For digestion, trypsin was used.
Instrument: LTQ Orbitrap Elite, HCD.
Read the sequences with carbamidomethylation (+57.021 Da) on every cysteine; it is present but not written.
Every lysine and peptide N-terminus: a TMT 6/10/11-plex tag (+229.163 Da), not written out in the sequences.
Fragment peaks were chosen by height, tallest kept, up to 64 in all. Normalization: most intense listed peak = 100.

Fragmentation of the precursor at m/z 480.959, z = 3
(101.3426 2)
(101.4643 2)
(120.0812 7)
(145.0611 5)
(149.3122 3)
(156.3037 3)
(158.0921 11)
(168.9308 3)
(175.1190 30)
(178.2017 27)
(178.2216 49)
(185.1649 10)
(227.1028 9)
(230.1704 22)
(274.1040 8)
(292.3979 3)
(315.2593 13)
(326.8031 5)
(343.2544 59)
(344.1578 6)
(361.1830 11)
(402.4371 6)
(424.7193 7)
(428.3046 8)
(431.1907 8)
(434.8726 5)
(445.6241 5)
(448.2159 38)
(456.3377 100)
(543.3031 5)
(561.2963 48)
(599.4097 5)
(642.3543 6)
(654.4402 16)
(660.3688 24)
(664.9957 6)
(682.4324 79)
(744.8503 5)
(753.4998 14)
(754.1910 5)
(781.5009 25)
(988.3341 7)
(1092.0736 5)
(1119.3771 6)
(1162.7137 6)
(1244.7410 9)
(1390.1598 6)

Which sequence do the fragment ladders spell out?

Converting the precursor at m/z 480.959 (3+) to neutral mass gives 1439.855 Da.

y ladder, starting at 19.018 for water plus a proton, read from the C-terminus:
y1 175.1190: +156.1012 = R
y(n) 361.1830: +186.0640 = a gap consistent with W, or A + D, or E + G
y(n) 448.2159: +87.0329 = S
y(n) 561.2963: +113.0804 = L/I
y(n) 660.3688: +99.0725 = V
Step from the final y ion to the whole peptide (MH+): 780.49 = residues not identified by this step

b series, N-terminal end first, starting from the mass of a proton (1.007):
b1 343.2544: +342.2471 = L/I with the terminal +229.16
b2 456.3377: +113.0833 = L/I
b4 682.4324: +226.0947 = a gap consistent with E + P
b5 781.5009: +99.0685 = V

From these steps alone: LL[226.0947]VVLS[186.0640]R. L is written for L/I.

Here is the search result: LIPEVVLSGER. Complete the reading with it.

PE accounts for the 226.0947 gap (calc. 226.095).
GE accounts for the 186.0640 gap (calc. 186.064).
Peptide mass: 1439.855 Da (calculated).

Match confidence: 0.99
Labelled peaks: 145.0611 -> int(SG), 158.0921 -> y1-NH3, 175.1190 -> y1, 227.1028 -> int(PE), 230.1704 -> tag ion, 274.1040 -> int(SGE), 315.2593 -> a1, 343.2544 -> b1, 344.1578 -> y3-NH3, 361.1830 -> y3, 431.1907 -> y4-NH3, 448.2159 -> y4, 456.3377 -> b2, 561.2963 -> y5, 642.3543 -> y6-H2O, 654.4402 -> a4, 660.3688 -> y6, 682.4324 -> b4, 781.5009 -> b5